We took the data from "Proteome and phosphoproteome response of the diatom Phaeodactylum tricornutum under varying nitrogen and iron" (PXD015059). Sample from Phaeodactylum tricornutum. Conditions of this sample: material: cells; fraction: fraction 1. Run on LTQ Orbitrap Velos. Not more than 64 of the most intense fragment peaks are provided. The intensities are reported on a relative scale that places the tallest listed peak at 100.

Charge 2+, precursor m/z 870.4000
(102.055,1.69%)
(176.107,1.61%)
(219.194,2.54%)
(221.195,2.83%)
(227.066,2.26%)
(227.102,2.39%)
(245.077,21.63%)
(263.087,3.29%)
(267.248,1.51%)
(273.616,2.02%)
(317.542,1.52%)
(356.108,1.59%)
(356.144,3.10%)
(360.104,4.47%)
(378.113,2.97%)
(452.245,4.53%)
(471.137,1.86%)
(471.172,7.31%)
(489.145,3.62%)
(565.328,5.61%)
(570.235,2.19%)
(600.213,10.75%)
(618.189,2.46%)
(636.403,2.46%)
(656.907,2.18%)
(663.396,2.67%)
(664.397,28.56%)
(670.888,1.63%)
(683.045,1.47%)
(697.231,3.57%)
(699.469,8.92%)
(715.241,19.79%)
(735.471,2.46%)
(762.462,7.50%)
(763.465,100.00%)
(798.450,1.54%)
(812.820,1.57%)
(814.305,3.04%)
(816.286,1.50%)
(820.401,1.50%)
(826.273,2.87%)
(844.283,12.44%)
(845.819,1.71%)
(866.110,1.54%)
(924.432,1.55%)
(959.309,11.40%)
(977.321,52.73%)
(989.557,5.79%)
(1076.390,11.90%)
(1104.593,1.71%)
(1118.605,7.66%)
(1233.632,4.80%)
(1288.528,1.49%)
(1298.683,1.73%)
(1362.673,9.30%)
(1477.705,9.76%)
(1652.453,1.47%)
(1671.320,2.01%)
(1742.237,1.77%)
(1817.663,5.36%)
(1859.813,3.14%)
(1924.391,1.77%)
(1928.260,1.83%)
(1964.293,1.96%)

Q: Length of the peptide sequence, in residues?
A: Residue count: 12.

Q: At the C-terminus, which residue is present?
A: Aspartate, written D.

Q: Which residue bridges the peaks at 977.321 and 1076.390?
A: Here the gap is 99.069, a match for valine (V) with its residue mass of 99.068.

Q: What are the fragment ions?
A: 263.087 is y2 +ED; 378.113 is y3 +D; 977.321 is y8; 1076.390 is y9 +V; 1288.528 is y11 +LV; 452.245 is b1 +(itraq8)-M(ox); 565.328 is b2 +L; 664.397 is b3 +V; 763.465 is b4 +V; 989.557 is b6 +PE; 1118.605 is b7 +E; 1233.632 is b8 +D; 1362.673 is b9 +E; 1477.705 is b10 +D; 245.077 is y2-H2O; 360.104 is y3-H2O; 489.145 is y4-H2O; 959.309 is y8-H2O; 699.469 is b4-CH4SO; 1298.683 is b9-CH4SO; 636.403 is a3; 735.471 is a4; 227.102 is int. PE; 356.144 is int. PEE; 471.172 is int. PEED; 600.213 is int. PEEDE; 715.241 is int. PEEDED; 102.055 is imm E

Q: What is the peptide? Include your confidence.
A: (itraq8)-M(ox)LVVPEEDEDED
Estimated confidence: confident